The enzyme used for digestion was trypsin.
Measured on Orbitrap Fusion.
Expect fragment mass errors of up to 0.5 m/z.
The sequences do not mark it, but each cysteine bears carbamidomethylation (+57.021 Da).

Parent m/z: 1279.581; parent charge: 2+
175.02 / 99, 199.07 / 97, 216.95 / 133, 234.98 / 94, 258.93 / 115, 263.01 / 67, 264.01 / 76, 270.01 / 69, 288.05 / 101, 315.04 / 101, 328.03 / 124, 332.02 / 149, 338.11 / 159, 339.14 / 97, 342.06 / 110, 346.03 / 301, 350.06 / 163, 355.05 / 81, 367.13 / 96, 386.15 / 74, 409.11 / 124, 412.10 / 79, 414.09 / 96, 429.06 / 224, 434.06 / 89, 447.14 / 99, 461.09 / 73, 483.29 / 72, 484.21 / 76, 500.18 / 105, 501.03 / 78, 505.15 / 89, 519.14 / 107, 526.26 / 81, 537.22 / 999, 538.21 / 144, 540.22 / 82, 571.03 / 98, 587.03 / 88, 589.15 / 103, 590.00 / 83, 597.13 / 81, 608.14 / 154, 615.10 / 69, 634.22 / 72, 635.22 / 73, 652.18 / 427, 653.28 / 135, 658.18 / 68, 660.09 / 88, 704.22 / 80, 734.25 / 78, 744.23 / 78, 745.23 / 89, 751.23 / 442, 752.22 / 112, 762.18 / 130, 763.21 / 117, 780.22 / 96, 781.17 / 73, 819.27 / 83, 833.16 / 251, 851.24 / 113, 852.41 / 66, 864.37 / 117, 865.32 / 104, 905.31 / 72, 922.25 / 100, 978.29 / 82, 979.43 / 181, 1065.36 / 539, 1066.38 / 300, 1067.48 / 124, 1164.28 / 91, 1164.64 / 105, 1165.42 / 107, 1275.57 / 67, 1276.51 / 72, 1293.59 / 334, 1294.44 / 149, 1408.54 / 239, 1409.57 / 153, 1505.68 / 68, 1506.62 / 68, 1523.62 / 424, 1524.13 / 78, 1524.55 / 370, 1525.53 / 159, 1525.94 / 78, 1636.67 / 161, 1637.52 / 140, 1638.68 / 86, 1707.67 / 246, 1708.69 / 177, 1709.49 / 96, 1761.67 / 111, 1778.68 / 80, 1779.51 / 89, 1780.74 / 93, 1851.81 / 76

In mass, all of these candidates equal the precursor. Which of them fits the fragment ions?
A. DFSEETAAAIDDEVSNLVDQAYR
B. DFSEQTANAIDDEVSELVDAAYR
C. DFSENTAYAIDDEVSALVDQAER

It's A: DFSEETAAAIDDEVSNLVDQAYR.

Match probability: 0.99
Explained peaks: [(175.02, "y(1)"), (234.98, "a(2)"), (263.01, "b(2)"), (332.02, "b(3)-H2O"), (338.11, "y(2)"), (350.06, "b(3)"), (409.11, "y(3)"), (461.09, "b(4)-H2O"), (519.14, "y(4)-H2O"), (537.22, "y(4)"), (538.21, "y(4) iso1"), (608.14, "b(5)"), (634.22, "y(5)-H2O"), (635.22, "y(5)-NH3"), (652.18, "y(5)"), (653.28, "y(5) iso1"), (734.25, "y(6)-NH3"), (751.23, "y(6)"), (762.18, "b(7)-H2O"), (780.22, "b(7)"), (833.16, "b(8)-H2O"), (851.24, "b(8)"), (852.41, "b(8) iso1"), (864.37, "y(7)"), (905.31, "b(9)-NH3"), (922.25, "b(9)"), (978.29, "y(8)"), (1065.36, "y(9)"), (1066.38, "y(9) iso1"), (1164.64, "y(10)"), (1275.57, "y(11)-H2O"), (1276.51, "y(11)-NH3"), (1293.59, "y(11)"), (1294.44, "y(11) iso1"), (1408.54, "y(12)"), (1409.57, "y(12) iso1"), (1505.68, "y(13)-H2O"), (1523.62, "y(13)"), (1636.67, "y(14)"), (1637.52, "y(14) iso1"), (1707.67, "y(15)"), (1708.69, "y(15) iso1"), (1778.68, "y(16)"), (1779.51, "y(16) iso1")]